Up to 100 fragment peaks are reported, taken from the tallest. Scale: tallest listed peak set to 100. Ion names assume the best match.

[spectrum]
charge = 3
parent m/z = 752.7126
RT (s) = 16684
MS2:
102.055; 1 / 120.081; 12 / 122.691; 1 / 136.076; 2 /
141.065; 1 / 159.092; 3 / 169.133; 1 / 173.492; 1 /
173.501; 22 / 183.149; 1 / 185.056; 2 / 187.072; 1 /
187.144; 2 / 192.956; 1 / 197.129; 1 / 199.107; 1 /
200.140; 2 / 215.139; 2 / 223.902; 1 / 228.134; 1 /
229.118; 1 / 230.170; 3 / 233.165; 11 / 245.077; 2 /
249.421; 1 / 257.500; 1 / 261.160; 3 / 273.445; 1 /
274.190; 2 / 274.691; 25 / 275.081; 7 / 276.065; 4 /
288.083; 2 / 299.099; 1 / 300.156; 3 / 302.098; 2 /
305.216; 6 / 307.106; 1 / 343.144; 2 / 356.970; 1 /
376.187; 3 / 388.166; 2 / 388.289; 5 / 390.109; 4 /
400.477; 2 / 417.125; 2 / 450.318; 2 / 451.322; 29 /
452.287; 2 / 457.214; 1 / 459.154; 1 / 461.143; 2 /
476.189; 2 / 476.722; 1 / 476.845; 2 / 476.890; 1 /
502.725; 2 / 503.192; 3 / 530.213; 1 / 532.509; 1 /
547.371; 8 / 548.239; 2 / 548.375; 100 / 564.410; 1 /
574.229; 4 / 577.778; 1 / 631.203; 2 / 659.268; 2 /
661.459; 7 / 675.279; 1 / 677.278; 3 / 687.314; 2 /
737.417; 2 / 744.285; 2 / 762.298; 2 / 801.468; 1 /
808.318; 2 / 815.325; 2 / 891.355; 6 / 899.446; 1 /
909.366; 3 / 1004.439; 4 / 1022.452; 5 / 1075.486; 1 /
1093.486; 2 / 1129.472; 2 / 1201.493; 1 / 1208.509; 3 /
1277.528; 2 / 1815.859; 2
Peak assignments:
- immonium E, 102.055
- immonium F, 120.081
- int(AD), 187.072
- int(TL-CO), 187.144
- int(TL-H2O), 197.129
- int(NL-CO), 200.140
- int(TL), 215.139
- int(NL), 228.134
- int(LD), 229.118
- a2, 233.165
- int(DE), 245.077
- b2, 261.160
- y2²⁺, 274.691
- int(C[+57.0215]N), 275.081
- int(DC[+57.0215]), 276.065
- int(DGD), 288.083
- int(LAD), 300.156
- int(GDE), 302.098
- cleaved tag, 305.216
- b3, 376.187
- int(C[+57.0215]NL), 388.166
- int(DC[+57.0215]N), 390.109
- int(DGDE), 417.125
- y1, 451.322
- int(ADC[+57.0215]N), 461.143
- int(DC[+57.0215]NL), 503.192
- b5, 548.239
- y2, 548.375
- b6-H2O, 659.268
- y3, 661.459
- b6, 677.278
- b7, 808.318
- b8-H2O, 891.355
- b8, 909.366
- b9-H2O, 1004.439
- b9, 1022.452
- b10-H2O, 1075.486
- b10, 1093.486
- b11, 1208.509
Rank 1: FLDGDEMTLADC[+57.0215]NLLPK[+304.2071] - 0.99
Precursor error: +0.9 ppm
Intensity explained: 70%
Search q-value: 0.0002
Protein: Chloride intracellular channel protein 4 (Clic4, Q9QYB1)

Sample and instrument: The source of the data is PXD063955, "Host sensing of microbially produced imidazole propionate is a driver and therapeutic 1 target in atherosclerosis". The sample under study is from Mus musculus. Enzyme used for proteolysis: trypsin. The instrument in this experiment was Orbitrap Fusion; ions were fragmented by HCD.